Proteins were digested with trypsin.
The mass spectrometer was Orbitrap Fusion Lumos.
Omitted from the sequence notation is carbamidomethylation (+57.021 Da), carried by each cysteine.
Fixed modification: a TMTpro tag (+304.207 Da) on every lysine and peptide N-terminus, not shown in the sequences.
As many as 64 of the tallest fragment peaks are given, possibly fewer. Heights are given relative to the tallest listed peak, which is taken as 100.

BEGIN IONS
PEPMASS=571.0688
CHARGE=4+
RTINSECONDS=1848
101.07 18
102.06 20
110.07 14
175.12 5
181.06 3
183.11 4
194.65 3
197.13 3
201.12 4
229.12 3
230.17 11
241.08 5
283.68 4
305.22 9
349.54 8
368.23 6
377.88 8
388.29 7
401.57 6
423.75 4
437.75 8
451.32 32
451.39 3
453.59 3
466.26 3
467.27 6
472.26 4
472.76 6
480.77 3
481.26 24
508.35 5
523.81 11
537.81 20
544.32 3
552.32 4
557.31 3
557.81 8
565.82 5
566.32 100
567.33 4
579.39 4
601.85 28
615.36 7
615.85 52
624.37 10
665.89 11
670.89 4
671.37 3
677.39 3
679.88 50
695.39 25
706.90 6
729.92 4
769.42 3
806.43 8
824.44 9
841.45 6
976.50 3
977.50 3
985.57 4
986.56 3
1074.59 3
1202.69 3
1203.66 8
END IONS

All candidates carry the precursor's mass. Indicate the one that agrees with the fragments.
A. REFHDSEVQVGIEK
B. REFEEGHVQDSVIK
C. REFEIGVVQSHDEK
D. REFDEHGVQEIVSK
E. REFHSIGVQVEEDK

Answer: E, REFHSIGVQVEEDK.

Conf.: 99%
Peak identities: Q immonium 101.07 | E immonium 102.06 | H immonium 110.07 | internal SI-H2O 183.11 | internal SI 201.12 | internal VE 229.12 | y2++ 283.68 | whole tag 305.22 | b7+++ 377.88 | b4++ 437.75 | y1 451.32 | b9+++ 453.59 | b5-H2O++ 472.26 | b5++ 481.26 | b6++ 537.81 | b7-H2O++ 557.31 | b7++ 566.32 | b8++ 615.85 | b9-NH3++ 671.37 | y3-H2O 677.39 | b9++ 679.88 | y3 695.39 | y4-H2O 806.43 | y4 824.44